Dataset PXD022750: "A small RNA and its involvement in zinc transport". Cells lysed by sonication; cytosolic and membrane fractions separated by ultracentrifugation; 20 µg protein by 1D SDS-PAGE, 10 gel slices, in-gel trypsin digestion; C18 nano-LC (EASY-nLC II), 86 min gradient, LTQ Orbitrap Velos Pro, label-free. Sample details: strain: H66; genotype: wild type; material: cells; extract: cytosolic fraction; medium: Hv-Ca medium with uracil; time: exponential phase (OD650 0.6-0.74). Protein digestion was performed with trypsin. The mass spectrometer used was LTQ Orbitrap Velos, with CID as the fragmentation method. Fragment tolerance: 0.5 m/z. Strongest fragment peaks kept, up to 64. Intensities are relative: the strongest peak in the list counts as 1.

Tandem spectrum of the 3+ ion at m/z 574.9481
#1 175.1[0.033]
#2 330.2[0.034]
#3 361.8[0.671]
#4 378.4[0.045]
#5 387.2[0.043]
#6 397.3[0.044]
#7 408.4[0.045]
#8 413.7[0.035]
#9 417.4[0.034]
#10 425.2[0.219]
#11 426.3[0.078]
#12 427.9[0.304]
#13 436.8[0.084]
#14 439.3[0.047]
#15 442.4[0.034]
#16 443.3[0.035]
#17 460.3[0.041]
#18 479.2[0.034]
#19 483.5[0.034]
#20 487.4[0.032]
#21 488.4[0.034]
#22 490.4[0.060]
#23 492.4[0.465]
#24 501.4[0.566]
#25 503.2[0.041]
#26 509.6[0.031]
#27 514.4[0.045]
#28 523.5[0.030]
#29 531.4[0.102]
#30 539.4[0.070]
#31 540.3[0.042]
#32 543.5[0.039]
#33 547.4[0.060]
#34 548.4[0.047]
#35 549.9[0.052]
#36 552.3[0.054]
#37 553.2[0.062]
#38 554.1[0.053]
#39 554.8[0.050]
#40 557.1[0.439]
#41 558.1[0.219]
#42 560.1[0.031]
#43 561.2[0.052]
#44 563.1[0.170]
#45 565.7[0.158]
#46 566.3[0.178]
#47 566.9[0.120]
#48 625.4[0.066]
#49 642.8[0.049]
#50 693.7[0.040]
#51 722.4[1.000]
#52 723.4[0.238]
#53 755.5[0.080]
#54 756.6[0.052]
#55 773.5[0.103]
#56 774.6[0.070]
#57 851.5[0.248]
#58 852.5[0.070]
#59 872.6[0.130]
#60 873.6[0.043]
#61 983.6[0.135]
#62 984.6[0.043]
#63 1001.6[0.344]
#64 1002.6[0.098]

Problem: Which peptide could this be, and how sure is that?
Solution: REVETGTVEPGETYR
Posterior probability: 99%

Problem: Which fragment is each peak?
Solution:
361.8,y6(2+)
387.2,b7(2+)
427.9,b8-H2O(2+)
436.8,b8(2+)
439.3,y3
492.4,b9-H2O(2+)
501.4,b9(2+)
514.4,b4
549.9,b10(2+)
554.8,y10(2+)
625.4,y5
722.4,y6
723.4,y6 M+1
773.5,b7
851.5,y7
852.5,y7 M+1
872.6,b8
873.6,b8 M+1
983.6,b9-H2O
984.6,b9-H2O M+1
1001.6,b9
1002.6,b9 M+1

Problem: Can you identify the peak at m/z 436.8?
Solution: That's b8(2+) at m/z 436.8, in other words the first 8 residues (REVETGTV), charge 2+.

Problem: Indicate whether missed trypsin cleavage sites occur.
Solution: Total missed: 1 (after R1).

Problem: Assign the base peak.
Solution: The peak at m/z 722.4 is assigned to y6, which represents the last 6 residues (PGETYR), charge 1+.

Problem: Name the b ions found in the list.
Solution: b4, b7, b8, b9 and b10.